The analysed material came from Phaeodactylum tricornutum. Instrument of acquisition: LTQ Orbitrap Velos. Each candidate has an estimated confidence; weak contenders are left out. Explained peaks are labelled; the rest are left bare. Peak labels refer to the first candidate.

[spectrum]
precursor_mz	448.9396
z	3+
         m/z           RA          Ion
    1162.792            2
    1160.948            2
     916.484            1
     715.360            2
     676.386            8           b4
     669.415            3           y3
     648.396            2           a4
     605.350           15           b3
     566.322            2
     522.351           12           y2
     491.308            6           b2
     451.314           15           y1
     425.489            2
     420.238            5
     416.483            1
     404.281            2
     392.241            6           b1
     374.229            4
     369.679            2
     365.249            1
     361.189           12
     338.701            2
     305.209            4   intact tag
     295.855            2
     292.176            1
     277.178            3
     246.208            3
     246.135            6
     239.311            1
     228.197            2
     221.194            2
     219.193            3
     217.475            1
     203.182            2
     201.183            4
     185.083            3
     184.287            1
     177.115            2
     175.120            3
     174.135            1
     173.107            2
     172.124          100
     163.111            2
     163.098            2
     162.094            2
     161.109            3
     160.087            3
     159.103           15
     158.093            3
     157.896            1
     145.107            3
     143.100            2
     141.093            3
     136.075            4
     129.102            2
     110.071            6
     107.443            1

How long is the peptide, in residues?
Residues: 7.

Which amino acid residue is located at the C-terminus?
That is lysine (K).

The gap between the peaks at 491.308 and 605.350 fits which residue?
The residue matching the gap of 114.042 is asparagine (N), residue mass 114.043.

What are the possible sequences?
(itraq8)-SVNAFAK(itraq8)
Conf.: high, 99%

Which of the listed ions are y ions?
y1, y2 and y3.